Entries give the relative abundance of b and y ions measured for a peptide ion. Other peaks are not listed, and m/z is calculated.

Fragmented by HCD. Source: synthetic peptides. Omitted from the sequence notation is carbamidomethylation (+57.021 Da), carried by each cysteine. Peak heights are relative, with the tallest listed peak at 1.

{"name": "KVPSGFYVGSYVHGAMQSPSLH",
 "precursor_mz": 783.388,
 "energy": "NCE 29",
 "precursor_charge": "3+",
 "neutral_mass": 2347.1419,
 "mass": [156.077,228.171,269.161,356.193,453.246,532.751,540.278,582.285,663.817,668.336,711.364,735.843,775.394,785.378,799.377,840.914,866.909,870.414,878.477,904.943,927.435,940.443,948.459,968.954,1012.470,1040.501,1060.997,1064.494,1097.043,1110.531,1163.563,1284.662,1470.679],
 "rel_int": [1.00,0.22,0.12,0.01,0.21,0.21,0.12,0.03,0.01,0.04,0.05,0.14,0.04,0.14,0.08,0.03,0.16,0.05,0.01,0.03,0.29,0.07,0.01,0.15,0.18,0.04,0.71,0.19,0.04,0.05,0.05,0.03,0.03],
 "ann": ["y1","b2","y2","y3","y4","y10(2+)","y5","y11(2+)","y12(2+)","y6","b13(2+)","y14(2+)","b15(2+)","y15(2+)","y7","b16(2+)","y16(2+)","y8","b8","b17(2+)","y9","y17(2+)","b18(2+)","y18(2+)","y19(2+)","b20(2+)","y20(2+)","y10","b21(2+)","y21(2+)","y11","b12","y14"]}

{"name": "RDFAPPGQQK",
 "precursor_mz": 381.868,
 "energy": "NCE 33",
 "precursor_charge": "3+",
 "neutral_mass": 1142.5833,
 "mass": [147.113,272.135,275.171,279.156,327.682,403.230,419.204,460.251,490.241,557.304,654.357],
 "rel_int": [0.08,0.32,0.07,0.07,0.12,0.02,0.52,0.18,1.00,0.65,0.13],
 "ann": ["y1","b2","y2","y5(2+)","y6(2+)","y3","b3","y4","b4","y5","y6"]}

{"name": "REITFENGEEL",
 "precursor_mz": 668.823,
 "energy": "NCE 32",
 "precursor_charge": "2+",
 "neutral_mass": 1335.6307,
 "mass": [132.102,261.145,286.151,399.235,445.722,474.233,500.283,647.351,776.394,890.437,947.458,1076.501,1205.543],
 "rel_int": [0.24,0.12,0.06,0.29,0.04,0.25,0.27,0.43,0.65,0.33,0.53,1.00,0.29],
 "ann": ["y1","y2","b2","b3","b7(2+)","b8(2+)","b4","b5","b6","b7","b8","b9","b10"]}

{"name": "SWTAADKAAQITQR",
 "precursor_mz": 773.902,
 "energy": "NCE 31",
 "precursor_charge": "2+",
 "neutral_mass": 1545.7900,
 "mass": [175.119,274.119,303.178,375.166,404.225,446.203,458.272,515.786,517.241,517.309,551.304,586.823,632.267,637.347,645.368,716.405,730.386,760.362,787.442,831.400,902.437,915.537,1030.564,1101.601,1143.579,1172.638,1273.686],
 "rel_int": [0.18,0.59,0.08,0.31,0.24,0.14,0.11,0.07,0.07,0.14,0.16,0.39,0.11,0.96,0.24,0.59,0.16,0.05,1.00,0.17,0.07,0.55,0.67,0.59,0.06,0.43,0.38],
 "ann": ["y1","b2","y2","b3","y3","b4","y8(2+)","y9(2+)","b5","y4","y10(2+)","y11(2+)","b6","y12(2+)","y5","y6","y13(2+)","b7","y7","b8","b9","y8","y9","y10","b11","y11","y12"]}

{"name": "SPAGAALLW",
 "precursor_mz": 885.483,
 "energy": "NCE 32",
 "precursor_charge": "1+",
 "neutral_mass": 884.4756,
 "mass": [185.092,205.097,256.129,313.151,318.181,384.188,455.225,568.309,681.393],
 "rel_int": [0.05,0.07,0.07,0.15,0.09,0.41,1.00,0.83,0.22],
 "ann": ["b2","y1","b3","b4","y2","b5","b6","b7","b8"]}

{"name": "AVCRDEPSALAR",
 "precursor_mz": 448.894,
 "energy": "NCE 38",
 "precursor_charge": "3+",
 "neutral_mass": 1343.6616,
 "mass": [171.113,175.119,246.156,307.685,331.143,359.240,430.277,487.245,507.770,517.309,587.785,602.271,614.362,637.320,731.314,743.405,858.432,915.399],
 "rel_int": [0.19,0.64,0.24,0.11,0.03,0.32,0.52,0.04,0.07,0.87,1.00,0.27,0.78,0.17,0.41,0.11,0.13,0.04],
 "ann": ["b2","y1","y2","y6(2+)","b3","y3","y4","b4","y9(2+)","y5","y10(2+)","b5","y6","y11(2+)","b6","y7","y8","b8"]}

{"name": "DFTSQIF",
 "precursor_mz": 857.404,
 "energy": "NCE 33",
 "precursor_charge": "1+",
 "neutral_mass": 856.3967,
 "mass": [166.086,263.103,279.170,364.150,451.182,579.241,692.325],
 "rel_int": [0.25,1.00,0.13,0.94,0.12,0.19,0.14],
 "ann": ["y1","b2","y2","b3","b4","b5","b6"]}

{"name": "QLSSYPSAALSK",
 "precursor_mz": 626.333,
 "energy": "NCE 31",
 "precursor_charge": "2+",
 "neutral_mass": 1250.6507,
 "mass": [147.113,234.145,242.150,329.182,337.198,347.229,418.266,418.729,489.303,576.335,673.388,836.451,923.483,1010.515,1123.599],
 "rel_int": [0.14,0.11,0.16,0.05,0.10,0.07,0.07,0.05,0.03,0.05,1.00,0.16,0.16,0.52,0.06],
 "ann": ["y1","y2","b2","b3","y7(2+)","y3","y4","y8(2+)","y5","y6","y7","y8","y9","y10","y11"]}

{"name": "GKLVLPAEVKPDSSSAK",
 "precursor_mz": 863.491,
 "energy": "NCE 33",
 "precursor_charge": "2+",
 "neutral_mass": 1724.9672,
 "mass": [147.113,186.124,299.208,398.276,479.246,511.360,594.273,608.314,664.856,691.326,819.421,918.489,1047.532,1118.569,1215.622,1328.706,1427.774],
 "rel_int": [0.05,0.32,0.24,0.38,0.16,0.24,0.03,0.10,0.05,0.77,0.20,0.11,0.07,0.05,1.00,0.22,0.05],
 "ann": ["y1","b2","b3","b4","y5","b5","y6","y12(2+)","y13(2+)","y7","y8","y9","y10","y11","y12","y13","y14"]}

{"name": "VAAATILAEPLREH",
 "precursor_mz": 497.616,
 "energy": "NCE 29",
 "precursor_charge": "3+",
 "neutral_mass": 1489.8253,
 "mass": [156.077,171.113,242.150,285.119,313.187,326.182,390.704,414.235,426.222,441.220,482.764,527.319,539.306,554.305,589.830,625.349,640.403,651.357,660.867,696.386,780.400,851.437,964.521,1077.605,1178.653],
 "rel_int": [0.18,0.77,0.25,0.04,0.08,0.18,0.03,0.03,0.06,0.05,0.25,0.04,0.16,0.04,0.21,0.19,0.03,1.00,0.46,0.28,0.41,0.83,0.57,0.09,0.03],
 "ann": ["y1","b2","b3","y2","b4","y5(2+)","y6(2+)","b5","y7(2+)","y3","y8(2+)","b6","y9(2+)","y4","y10(2+)","y11(2+)","b7","y5","y12(2+)","y13(2+)","y6","y7","y8","y9","y10"]}

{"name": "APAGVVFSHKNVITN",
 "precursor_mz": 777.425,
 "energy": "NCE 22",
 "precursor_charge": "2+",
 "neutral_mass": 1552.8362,
 "mass": [133.061,169.097,234.108,240.134,297.156,347.193,396.224,495.293,604.333,642.361,657.862,660.875,688.399,693.380,711.399,729.393,741.907,825.458,866.452,912.490,994.547,1059.558,1158.627,1207.658,1320.742],
 "rel_int": [0.03,0.02,0.18,0.03,0.03,0.12,0.13,0.15,0.22,0.06,0.07,1.00,0.05,0.06,0.85,0.03,0.06,0.06,0.03,0.06,0.05,0.15,0.11,0.10,0.07],
 "ann": ["y1","b2","y2","b3","b4","y3","b5","b6","b12(2+)","b7","y12(2+)","b13(2+)","y6","y13(2+)","b14(2+)","b8","y14(2+)","y7","b9","y8","b10","y9","y10","b12","b13"]}

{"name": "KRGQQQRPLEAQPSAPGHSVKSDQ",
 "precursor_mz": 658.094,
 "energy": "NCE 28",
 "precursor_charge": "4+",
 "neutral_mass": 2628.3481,
 "mass": [147.076,400.698,474.264,477.736,605.297,646.863,656.349,663.331,710.892,802.934,828.434,838.453,915.490,954.464],
 "rel_int": [0.20,0.20,0.20,0.90,0.10,0.20,0.20,0.20,0.80,0.10,0.30,1.00,0.10,0.30],
 "ann": ["y1","y7(2+)","b12(3+)","y9(2+)","y12(2+)","b11(2+)","b18(3+)","y6","b12(2+)","b14(2+)","b23(3+)","b15(2+)","b17(2+)","y9"]}

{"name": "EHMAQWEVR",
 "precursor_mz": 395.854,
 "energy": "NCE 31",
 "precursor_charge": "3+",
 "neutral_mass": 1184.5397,
 "mass": [175.119,267.109,274.187,398.149,403.230,469.186,589.309,597.245],
 "rel_int": [1.00,0.85,0.91,0.56,0.79,0.17,0.45,0.09],
 "ann": ["y1","b2","y2","b3","y3","b4","y4","b5"]}

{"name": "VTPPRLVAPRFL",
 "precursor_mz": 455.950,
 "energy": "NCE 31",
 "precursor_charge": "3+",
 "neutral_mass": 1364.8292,
 "mass": [132.102,201.123,266.666,276.169,279.170,298.176,332.711,382.245,417.763,486.311,532.324,534.837,583.364,603.361,633.888,702.430,763.482,815.514,834.520],
 "rel_int": [0.08,0.09,0.03,0.06,0.08,0.08,0.03,0.04,0.04,0.06,0.31,1.00,0.43,0.34,0.07,0.12,0.02,0.12,0.02],
 "ann": ["y1","b2","y4(2+)","b5(2+)","y2","b3","b6(2+)","b7(2+)","b8(2+)","y8(2+)","y4","y9(2+)","y10(2+)","y5","y11(2+)","y6","b7","y7","b8"]}